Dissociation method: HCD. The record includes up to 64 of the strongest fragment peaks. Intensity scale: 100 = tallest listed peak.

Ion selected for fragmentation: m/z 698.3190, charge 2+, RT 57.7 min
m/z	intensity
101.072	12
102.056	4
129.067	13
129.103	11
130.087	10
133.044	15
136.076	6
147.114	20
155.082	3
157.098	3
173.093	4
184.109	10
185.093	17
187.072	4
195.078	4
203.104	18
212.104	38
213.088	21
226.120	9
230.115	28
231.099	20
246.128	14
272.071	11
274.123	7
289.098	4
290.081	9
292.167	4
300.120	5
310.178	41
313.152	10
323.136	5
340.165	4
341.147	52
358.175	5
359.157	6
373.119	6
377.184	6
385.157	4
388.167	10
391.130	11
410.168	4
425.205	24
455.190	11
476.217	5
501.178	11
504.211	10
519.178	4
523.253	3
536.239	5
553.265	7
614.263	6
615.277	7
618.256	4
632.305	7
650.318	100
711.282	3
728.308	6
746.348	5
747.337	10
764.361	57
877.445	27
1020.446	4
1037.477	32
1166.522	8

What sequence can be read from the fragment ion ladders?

The precursor, m/z 698.3190 with charge state 2+, has neutral mass 1394.623 Da.

Start at 19.018 (water plus a proton) and follow the y series from the C-terminus:
y1 147.114: +128.096 = K
y2 310.178: +163.064 = Y
y3 425.205: +115.027 = D
y4 553.265: +128.060 = Q
y5 650.318: +97.053 = P
y6 764.361: +114.043 = N
y7 877.445: +113.084 = L/I
y8 1037.477: +160.032 = C(+57.02)
y9 1166.522: +129.045 = E
Between the last y ion and the whole peptide (MH+): 229.11 = a gap that could be Q + T

Here is the b series, read from the N-terminus and starting from a proton (1.007):
b ion 129.067: +128.060 = a gap that could be Q, or A + G
b ion 230.115: +101.048 = T
b ion 359.157: +129.042 = E

That gives [gap 128.060]TEC(+57.02)LNPQDYK; these steps do not settle the rest. Mass does not tell L from I, so L stands for either.

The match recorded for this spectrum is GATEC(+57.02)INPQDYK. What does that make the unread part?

GA weighs 128.059, for the gap of 128.060.
Total: 1394.614 Da calculated, 1394.623 Da from the precursor.

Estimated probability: 0.99
Peak annotations:
101.072  a2
102.056  imm. E
129.067  b2
129.103  y1-H2O
130.087  y1-NH3
133.044  imm. C(cam)
136.076  imm. Y
147.114  y1
155.082  int(AT-H2O)
173.093  int(AT)
203.104  int(TE-CO)
212.104  b3-H2O
213.088  int(TE-H2O)
226.120  int(PQ)
230.115  b3
231.099  int(TE)
246.128  int(C(+57.02)I-CO)
272.071  int(EC(+57.02)-H2O)
274.123  int(C(+57.02)I)
290.081  int(EC(+57.02))
292.167  y2-H2O
310.178  y2
340.165  int(NPQ)
341.147  b4-H2O
359.157  b4
373.119  int(TEC(+57.02)-H2O)
388.167  int(C(+57.02)IN)
391.130  int(TEC(+57.02))
425.205  y3
455.190  int(NPQD)
501.178  b5-H2O
504.211  int(TEC(+57.02)I)
536.239  y4-NH3
553.265  y4
614.263  b6-H2O
632.305  y5-H2O
650.318  y5
728.308  b7-H2O
746.348  y6-H2O
747.337  y6-NH3
764.361  y6
877.445  y7
1020.446  y8-NH3
1037.477  y8
1166.522  y9